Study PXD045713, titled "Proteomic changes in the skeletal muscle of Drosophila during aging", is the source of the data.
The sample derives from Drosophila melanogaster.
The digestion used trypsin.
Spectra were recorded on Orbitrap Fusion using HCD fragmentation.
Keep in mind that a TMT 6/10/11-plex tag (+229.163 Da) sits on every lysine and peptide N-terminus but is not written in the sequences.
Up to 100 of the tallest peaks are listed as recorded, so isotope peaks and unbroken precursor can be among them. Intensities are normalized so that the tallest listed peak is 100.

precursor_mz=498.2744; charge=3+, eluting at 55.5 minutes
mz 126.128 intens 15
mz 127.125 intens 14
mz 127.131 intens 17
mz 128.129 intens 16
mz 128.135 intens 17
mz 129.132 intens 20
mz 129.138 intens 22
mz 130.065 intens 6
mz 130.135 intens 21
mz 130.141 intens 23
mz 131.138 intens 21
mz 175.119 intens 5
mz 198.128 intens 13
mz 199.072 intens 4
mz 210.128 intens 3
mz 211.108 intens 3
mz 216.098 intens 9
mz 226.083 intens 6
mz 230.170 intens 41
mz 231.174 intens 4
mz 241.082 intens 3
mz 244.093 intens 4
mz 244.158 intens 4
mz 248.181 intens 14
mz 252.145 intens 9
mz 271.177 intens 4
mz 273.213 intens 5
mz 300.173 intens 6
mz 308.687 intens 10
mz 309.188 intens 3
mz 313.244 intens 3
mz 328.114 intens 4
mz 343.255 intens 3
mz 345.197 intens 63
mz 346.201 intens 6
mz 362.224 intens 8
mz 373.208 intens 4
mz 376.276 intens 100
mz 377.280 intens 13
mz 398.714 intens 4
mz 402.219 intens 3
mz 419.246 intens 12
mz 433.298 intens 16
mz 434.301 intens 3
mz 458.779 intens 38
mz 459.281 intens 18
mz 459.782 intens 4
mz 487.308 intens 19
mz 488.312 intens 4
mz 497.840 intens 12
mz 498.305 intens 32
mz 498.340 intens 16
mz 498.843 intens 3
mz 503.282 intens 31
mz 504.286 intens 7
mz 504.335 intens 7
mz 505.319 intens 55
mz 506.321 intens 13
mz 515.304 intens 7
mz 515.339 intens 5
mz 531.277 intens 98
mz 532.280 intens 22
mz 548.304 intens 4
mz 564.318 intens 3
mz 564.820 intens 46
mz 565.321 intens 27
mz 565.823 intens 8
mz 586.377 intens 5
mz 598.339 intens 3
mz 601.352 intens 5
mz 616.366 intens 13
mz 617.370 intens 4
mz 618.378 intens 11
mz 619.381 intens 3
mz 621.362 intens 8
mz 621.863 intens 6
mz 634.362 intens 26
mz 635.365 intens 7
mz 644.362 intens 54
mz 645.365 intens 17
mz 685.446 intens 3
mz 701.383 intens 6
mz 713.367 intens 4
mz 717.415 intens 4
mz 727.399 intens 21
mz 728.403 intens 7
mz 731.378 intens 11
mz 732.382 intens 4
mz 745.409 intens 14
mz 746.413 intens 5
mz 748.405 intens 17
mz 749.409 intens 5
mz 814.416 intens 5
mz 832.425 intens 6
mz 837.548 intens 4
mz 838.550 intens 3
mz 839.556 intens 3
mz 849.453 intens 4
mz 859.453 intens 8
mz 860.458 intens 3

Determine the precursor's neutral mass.
1491.801 Da, which is the difference m/z − 1.00728 multiplied by 3.

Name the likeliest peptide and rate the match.
1) DWLTNEEK	0.99

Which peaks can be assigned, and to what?
| m/z | ion |
|---|---|
| 376.28 | y1 |
| 531.28 | b2 |
| 345.20 | b1 |
| 505.32 | y2 |
| 644.36 | b3 |
| 230.17 | whole tag |
| 503.28 | a2 |
| 634.36 | y3 |
| 130.14 | tag reporter |
| 129.14 | tag reporter |
| 532.28 | b2 isotope |
| 727.40 | b4-H2O |
| 130.14 | tag reporter |
| 131.14 | tag reporter |
| 129.13 | tag reporter |
| 487.31 | y2-H2O |
| 127.13 | tag reporter |
| 128.14 | tag reporter |
| 645.37 | b3 isotope |
| 748.41 | y4 |
| 128.13 | tag reporter |
| 126.13 | tag reporter |
| 745.41 | b4 |
| 127.13 | tag reporter |
| 377.28 | y1 isotope |
| 616.37 | a3 |
| 506.32 | y2 isotope |
| 731.38 | y4-NH3 |
| 216.10 | internal TN |
| 859.45 | b5 |
| 728.40 | b4-H2O isotope |
| 635.37 | y3 isotope |
| 504.29 | a2 isotope |
| 346.20 | b1 isotope |
| 300.17 | internal WL |
| 226.08 | internal NE-H2O |
| 832.43 | y5-NH3 |
| 746.41 | b4 isotope |
| 749.41 | y4 isotope |
| 617.37 | a3 isotope |
| 244.16 | y2-H2O^2 |
| 244.09 | internal NE |
| 849.45 | y5 |
| 488.31 | y2-H2O isotope |
| 231.17 | whole tag isotope |
| 732.38 | y4-NH3 isotope |
| 717.42 | a4 |
| 860.46 | b5 isotope |